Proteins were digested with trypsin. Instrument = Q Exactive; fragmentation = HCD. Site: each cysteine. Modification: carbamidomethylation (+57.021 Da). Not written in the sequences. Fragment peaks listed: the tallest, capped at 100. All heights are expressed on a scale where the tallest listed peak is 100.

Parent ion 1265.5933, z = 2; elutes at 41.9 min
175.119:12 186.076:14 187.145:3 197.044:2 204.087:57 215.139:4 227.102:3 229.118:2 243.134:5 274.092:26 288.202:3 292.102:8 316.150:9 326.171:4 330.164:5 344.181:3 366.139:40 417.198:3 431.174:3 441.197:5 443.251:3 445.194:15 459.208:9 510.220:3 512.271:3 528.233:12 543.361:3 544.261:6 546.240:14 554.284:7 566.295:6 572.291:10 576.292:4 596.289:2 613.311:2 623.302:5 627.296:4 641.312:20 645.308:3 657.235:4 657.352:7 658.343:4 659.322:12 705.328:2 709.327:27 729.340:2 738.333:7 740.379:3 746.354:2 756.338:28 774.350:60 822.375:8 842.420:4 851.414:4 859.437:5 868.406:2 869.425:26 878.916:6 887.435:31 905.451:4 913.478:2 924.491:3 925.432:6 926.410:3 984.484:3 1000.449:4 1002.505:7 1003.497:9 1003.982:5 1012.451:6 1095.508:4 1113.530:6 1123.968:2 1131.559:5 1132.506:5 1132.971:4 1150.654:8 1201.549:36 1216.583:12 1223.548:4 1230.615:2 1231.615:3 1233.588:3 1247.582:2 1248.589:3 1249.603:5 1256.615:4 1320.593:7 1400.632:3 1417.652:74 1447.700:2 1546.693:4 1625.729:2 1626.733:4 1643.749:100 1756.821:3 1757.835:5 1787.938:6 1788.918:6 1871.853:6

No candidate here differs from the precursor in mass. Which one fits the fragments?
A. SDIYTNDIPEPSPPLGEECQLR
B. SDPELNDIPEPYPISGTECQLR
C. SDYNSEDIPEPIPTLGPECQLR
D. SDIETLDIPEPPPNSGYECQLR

The answer is D, SDIETLDIPEPPPNSGYECQLR.

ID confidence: very high, 99%
Assignments:
- 175.119: y1
- 288.202: y2
- 576.292: y4
- 705.328: y5
- 868.406: y6
- 1012.451: y8
- 1223.548: y10
- 1320.593: y11
- 1417.652: y12
- 709.327: y12^2+
- 1546.693: y13
- 1643.749: y14
- 822.375: y14^2+
- 1756.821: y15
- 878.916: y15^2+
- 1871.853: y16
- 316.150: b3
- 445.194: b4
- 546.240: b5
- 659.322: b6
- 774.350: b7
- 887.435: b8
- 984.484: b9
- 1113.530: b10
- 1400.632: y12-NH3
- 1625.729: y14-H2O
- 1626.733: y14-NH3
- 528.233: b5-H2O
- 641.312: b6-H2O
- 756.338: b7-H2O
- 869.425: b8-H2O
- 1095.508: b10-H2O
- 417.198: a4
- 746.354: a7
- 859.437: a8
- 187.145: internal-TL-CO
- 215.139: internal-TL
- 227.102: internal-PE
- 229.118: internal-DI
- 243.134: internal-IE
- 326.171: internal-DIP
- 330.164: internal-TLD
- 344.181: internal-IET
- 443.251: internal-TLDI
- 459.208: internal-DIET
- 1757.835: y15 iso1